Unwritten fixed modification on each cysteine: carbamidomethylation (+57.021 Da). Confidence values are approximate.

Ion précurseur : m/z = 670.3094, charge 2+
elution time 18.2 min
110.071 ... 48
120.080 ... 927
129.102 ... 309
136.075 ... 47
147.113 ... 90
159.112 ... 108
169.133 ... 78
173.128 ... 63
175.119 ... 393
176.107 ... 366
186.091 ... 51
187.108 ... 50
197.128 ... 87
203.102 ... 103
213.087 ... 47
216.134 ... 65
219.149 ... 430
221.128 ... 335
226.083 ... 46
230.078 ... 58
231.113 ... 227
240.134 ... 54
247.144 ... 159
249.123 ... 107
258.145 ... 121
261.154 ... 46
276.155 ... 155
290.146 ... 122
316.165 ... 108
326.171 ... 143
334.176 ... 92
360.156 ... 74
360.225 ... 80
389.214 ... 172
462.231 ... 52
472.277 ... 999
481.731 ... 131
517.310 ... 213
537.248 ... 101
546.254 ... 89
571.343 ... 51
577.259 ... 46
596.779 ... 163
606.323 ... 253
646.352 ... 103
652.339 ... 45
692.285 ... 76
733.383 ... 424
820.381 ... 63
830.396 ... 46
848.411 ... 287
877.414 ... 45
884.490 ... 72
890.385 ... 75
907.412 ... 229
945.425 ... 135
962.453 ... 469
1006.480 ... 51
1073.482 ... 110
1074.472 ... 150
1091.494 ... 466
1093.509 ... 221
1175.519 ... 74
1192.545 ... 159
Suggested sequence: FTENDSEKVDR [0.99]
Mods: none; Precursor error: -0.7 ppm; Matched intensity: 53%; Bonds covered: 10 of 10; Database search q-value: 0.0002; From protein: Beta-catenin-like protein 1 (CTNNBL1, Q8WYA6); Location: 430-440; Organism: Homo sapiens; Observed mass: 1338.604 Da
Fragment annotation:
110.071 ... 48 "n/a"
120.080 ... 927 "imm. F"
129.102 ... 309 "n/a"
136.075 ... 47 "n/a"
147.113 ... 90 "n/a"
159.112 ... 108 "n/a"
169.133 ... 78 "n/a"
173.128 ... 63 "n/a"
175.119 ... 393 "y1"
176.107 ... 366 "n/a"
186.091 ... 51 "n/a"
187.108 ... 50 "n/a"
197.128 ... 87 "n/a"
203.102 ... 103 "n/a"
213.087 ... 47 "n/a"
216.134 ... 65 "n/a"
219.149 ... 430 "n/a"
221.128 ... 335 "a2"
226.083 ... 46 "n/a"
230.078 ... 58 "int ND"
231.113 ... 227 "b2-H2O"
240.134 ... 54 "int EK-H2O"
247.144 ... 159 "n/a"
249.123 ... 107 "b2"
258.145 ... 121 "int EK"
261.154 ... 46 "n/a"
276.155 ... 155 "n/a"
290.146 ... 122 "y2"
316.165 ... 108 "n/a"
326.171 ... 143 "n/a"
334.176 ... 92 "n/a"
360.156 ... 74 "b3-H2O"
360.225 ... 80 "n/a"
389.214 ... 172 "y3"
462.231 ... 52 "n/a"
472.277 ... 999 "n/a"
481.731 ... 131 "y8²⁺"
517.310 ... 213 "y4"
537.248 ... 101 "y9-H2O²⁺"
546.254 ... 89 "y9²⁺"
571.343 ... 51 "n/a"
577.259 ... 46 "n/a"
596.779 ... 163 "y10²⁺"
606.323 ... 253 "n/a"
646.352 ... 103 "y5"
652.339 ... 45 "n/a"
692.285 ... 76 "n/a"
733.383 ... 424 "y6"
820.381 ... 63 "n/a"
830.396 ... 46 "y7-H2O"
848.411 ... 287 "y7"
877.414 ... 45 "n/a"
884.490 ... 72 "n/a"
890.385 ... 75 "n/a"
907.412 ... 229 "n/a"
945.425 ... 135 "y8-NH3"
962.453 ... 469 "y8"
1006.480 ... 51 "n/a"
1073.482 ... 110 "y9-H2O"
1074.472 ... 150 "y9-NH3"
1091.494 ... 466 "y9"
1093.509 ... 221 "n/a"
1175.519 ... 74 "y10-NH3"
1192.545 ... 159 "y10"

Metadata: The sample was sourced from Homo sapiens. Recorded for this sample: strain: HEK293T; material: cells; genotype: control vector; treatment: control (empty vector); extract: anti-Flag immunoprecipitation. For digestion, trypsin was used. Spectra were recorded on Orbitrap Fusion Lumos using HCD fragmentation.